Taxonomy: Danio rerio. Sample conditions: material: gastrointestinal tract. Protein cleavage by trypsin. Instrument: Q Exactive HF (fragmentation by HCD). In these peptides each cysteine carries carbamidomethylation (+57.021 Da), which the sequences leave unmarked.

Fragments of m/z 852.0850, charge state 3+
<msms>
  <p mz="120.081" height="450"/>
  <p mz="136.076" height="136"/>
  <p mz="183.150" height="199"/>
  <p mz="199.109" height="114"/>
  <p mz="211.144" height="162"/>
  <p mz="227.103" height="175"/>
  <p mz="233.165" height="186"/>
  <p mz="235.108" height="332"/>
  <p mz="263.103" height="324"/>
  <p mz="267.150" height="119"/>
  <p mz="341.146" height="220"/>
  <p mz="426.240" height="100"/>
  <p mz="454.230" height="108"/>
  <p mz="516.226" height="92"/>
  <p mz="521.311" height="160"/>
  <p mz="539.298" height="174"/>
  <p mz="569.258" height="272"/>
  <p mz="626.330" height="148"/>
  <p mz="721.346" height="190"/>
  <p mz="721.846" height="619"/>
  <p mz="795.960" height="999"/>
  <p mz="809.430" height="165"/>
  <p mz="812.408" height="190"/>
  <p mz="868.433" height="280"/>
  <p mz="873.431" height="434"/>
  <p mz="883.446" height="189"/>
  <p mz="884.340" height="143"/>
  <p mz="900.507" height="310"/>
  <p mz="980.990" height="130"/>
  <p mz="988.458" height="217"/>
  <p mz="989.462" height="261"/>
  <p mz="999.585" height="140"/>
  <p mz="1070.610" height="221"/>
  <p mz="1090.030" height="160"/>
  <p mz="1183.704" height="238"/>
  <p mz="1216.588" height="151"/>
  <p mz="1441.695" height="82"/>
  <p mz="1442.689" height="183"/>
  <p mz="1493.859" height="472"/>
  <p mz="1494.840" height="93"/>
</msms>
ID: DFINTDIPHDVQYLAWSPTGHK
Match confidence: 90%
PTMs: none; Monoisotopic mass: 2553.2288 Da; Mass error: +1.7 ppm; Intensity explained: 27%; Protein match: Acta1 protein (dpp4, B5DDZ4); Protein positions: 136-157; Taxon: Danio rerio; Order not fixed by the main ion series: D1-F2, N4-I7, P8-L14, P18-K22
Fragment annotation:
mz,ion
120.08,imm F
136.08,imm Y
235.11,a2
263.10,b2
267.15,y2-NH3
539.30,y5
626.33,y6
812.41,y7
868.43,y15++
883.45,y8
1090.03,y19++
Apparently also in the isolation window: LPPNVLAVPDLLESVK, 2+, precursor 852.50. Ions: b2 211.14, b5 521.31, y8 900.51, y10 1070.61, y11 1183.70, y14 1493.86